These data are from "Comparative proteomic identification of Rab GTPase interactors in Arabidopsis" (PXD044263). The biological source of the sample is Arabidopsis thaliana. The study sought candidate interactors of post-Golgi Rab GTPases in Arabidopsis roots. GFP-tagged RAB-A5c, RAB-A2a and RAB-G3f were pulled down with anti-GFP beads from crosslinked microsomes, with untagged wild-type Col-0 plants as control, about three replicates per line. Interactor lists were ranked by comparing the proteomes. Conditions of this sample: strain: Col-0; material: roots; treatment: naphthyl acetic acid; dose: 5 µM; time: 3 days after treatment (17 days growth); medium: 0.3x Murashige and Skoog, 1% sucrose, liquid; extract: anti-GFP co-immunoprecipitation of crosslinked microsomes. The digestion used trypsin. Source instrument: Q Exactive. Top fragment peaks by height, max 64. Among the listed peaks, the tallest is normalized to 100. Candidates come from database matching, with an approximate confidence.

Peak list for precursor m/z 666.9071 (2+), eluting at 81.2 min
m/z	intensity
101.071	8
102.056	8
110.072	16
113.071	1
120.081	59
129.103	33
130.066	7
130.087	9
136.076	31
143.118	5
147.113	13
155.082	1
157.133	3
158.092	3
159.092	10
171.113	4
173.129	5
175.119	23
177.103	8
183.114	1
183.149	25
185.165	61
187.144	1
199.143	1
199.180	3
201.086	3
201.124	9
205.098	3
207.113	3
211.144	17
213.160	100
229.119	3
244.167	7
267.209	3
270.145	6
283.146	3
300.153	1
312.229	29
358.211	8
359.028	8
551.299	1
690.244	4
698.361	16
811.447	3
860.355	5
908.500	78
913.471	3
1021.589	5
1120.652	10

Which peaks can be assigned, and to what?
y1 175.119
y4 551.299
y5 698.361
y6 811.447
y7 908.500
y8 1021.589
y9 1120.652
b2 213.160
b3 312.229
y1-17 158.092
a2 185.165
internal-IP-28 183.149
internal-VV 199.143
internal-IP 211.144
internal-PIF 358.211
imm F 120.081
imm Y 136.076

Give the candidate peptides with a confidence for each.
LVVIPIFYNVR
Match probability: 99%

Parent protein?
TIR domain-containing protein (TIK, Q0WSX8), residues 96 to 106; it is shared, with other genes numbering 2.

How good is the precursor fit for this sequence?
The theoretical value, m/z 666.9055, yields a relative error of +2.3 ppm.

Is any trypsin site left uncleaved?
Zero missed sites.